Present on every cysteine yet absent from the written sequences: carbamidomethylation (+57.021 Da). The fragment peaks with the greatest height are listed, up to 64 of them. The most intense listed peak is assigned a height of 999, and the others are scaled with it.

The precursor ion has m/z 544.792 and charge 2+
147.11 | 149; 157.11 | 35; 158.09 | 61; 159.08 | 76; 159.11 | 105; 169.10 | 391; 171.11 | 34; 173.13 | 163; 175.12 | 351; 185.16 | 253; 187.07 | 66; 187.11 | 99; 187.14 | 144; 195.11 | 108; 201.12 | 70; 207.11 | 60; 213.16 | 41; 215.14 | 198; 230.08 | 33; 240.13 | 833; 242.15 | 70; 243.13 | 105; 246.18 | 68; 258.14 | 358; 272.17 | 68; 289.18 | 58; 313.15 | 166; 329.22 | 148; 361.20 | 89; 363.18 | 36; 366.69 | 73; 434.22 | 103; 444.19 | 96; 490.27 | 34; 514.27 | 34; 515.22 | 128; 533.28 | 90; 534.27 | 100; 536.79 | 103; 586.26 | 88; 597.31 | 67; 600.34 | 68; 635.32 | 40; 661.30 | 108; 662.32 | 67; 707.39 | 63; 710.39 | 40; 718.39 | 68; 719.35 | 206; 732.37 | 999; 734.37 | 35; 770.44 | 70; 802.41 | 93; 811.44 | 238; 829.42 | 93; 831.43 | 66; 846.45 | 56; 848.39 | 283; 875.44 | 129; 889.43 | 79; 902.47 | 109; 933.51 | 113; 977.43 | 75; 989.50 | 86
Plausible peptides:
- VSAVPTNMAAK	almost certain
Elemental formula: C46H81N13O15S | Explained intensity: 48% | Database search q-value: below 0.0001 | Species: Homo sapiens | Observed mass: 1087.569 Da | Order taken from the database: N7-M8
Fragment ions: 147.11 [y1], 159.08 [int(SA)], 159.11 [a2], 169.10 [b2-H2O], 171.11 [int(AV)], 187.11 [b2], 201.12 [y2-NH3], 240.13 [b3-H2O], 258.14 [b3], 289.18 [y3], 313.15 [int(PTN)], 366.69 [y7^2], 444.19 [int(PTNM)], 515.22 [int(PTNMA)], 534.27 [y5], 586.26 [int(PTNMAA)], 635.32 [y6], 732.37 [y7], 831.43 [y8], 902.47 [y9], 989.50 [y10]

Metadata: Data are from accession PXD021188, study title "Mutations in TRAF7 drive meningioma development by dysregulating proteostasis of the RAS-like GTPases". The sample material stems from Homo sapiens. The study asks how loss of the E3 ubiquitin ligase TRAF7, mutated in meningioma, rewires the proteome of primary meningeal cells. These shotgun proteome runs likely compare TRAF7 knockdown (shTRAF7) with GFP control knockdown (shGFP), in triplicate. Tryptic digests of meningeal cells; about 3 µg peptides on an Ultimate 3000 RSLCnano with in-house C18 column and 140 min gradient, coupled to a Q Exactive HF; data-dependent top-16 acquisition, positive mode, HCD. Conditions of this sample: material: primary meningeal cells; extract: tryptic digest, total proteome. enzyme=trypsin. The experiment used Q Exactive HF as its mass spectrometer.